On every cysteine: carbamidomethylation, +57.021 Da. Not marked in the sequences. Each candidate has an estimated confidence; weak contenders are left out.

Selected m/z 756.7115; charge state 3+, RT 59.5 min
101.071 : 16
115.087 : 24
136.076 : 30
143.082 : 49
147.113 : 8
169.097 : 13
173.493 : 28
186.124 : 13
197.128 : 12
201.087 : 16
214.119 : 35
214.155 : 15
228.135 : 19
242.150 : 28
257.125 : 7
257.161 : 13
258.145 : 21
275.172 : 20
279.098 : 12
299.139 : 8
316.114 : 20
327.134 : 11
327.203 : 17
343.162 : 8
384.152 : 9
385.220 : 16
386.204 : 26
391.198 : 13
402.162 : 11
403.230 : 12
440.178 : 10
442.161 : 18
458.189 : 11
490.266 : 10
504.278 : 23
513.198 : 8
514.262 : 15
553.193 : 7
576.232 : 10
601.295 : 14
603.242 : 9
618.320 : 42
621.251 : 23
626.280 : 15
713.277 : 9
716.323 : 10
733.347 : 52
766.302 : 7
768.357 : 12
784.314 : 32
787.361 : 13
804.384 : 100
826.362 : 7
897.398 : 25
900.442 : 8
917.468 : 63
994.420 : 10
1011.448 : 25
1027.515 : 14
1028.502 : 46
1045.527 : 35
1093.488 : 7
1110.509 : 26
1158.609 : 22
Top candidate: AAAEDYYLNVIQIADNTQQK
Assignment confidence: 99%
Modifications: none
Monoisotopic mass: 2267.1070 Da
Precursor mass error: +2.5 ppm
Backbone bonds with an ion: 18 of 19
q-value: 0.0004
Measured neutral mass: 2267.113 Da
Order taken from the database: none
Fragment annotation:
101.071 : 16 <immonium Q>
115.087 : 24 <a2>
136.076 : 30 <immonium Y>
143.082 : 49 <b2>
147.113 : 8 <y1>
169.097 : 13 <none>
173.493 : 28 <none>
186.124 : 13 <a3>
197.128 : 12 <none>
201.087 : 16 <int(AE)>
214.119 : 35 <b3>
214.155 : 15 <int(IQ-CO)>
228.135 : 19 <int(LN)>
242.150 : 28 <int(IQ)>
257.125 : 7 <int(QQ)>
257.161 : 13 <y2-H2O>
258.145 : 21 <y2-NH3>
275.172 : 20 <y2>
279.098 : 12 <int(DY)>
299.139 : 8 <int(YY-CO)>
316.114 : 20 <int(AED)>
327.134 : 11 <int(YY)>
327.203 : 17 <int(LNV)>
343.162 : 8 <b4>
384.152 : 9 <none>
385.220 : 16 <y3-H2O>
386.204 : 26 <y3-NH3>
391.198 : 13 <int(YLN)>
402.162 : 11 <int(ADNT)>
403.230 : 12 <y3>
440.178 : 10 <b5-H2O>
442.161 : 18 <int(DYY)>
458.189 : 11 <b5>
490.266 : 10 <int(YLNV)>
504.278 : 23 <y4>
513.198 : 8 <none>
514.262 : 15 <y9-H2O^2>
553.193 : 7 <none>
576.232 : 10 <none>
601.295 : 14 <y5-NH3>
603.242 : 9 <b6-H2O>
618.320 : 42 <y5>
621.251 : 23 <b6>
626.280 : 15 <none>
713.277 : 9 <none>
716.323 : 10 <y6-NH3>
733.347 : 52 <y6>
766.302 : 7 <b7-H2O>
768.357 : 12 <none>
784.314 : 32 <b7>
787.361 : 13 <y7-NH3>
804.384 : 100 <y7>
826.362 : 7 <none>
897.398 : 25 <b8>
900.442 : 8 <y8-NH3>
917.468 : 63 <y8>
994.420 : 10 <b9-NH3>
1011.448 : 25 <b9>
1027.515 : 14 <y9-H2O>
1028.502 : 46 <y9-NH3>
1045.527 : 35 <y9>
1093.488 : 7 <b10-NH3>
1110.509 : 26 <b10>
1158.609 : 22 <y10>

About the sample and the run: Proteolysis: trypsin. Fragment spectra were generated by HCD and measured on Orbitrap Fusion.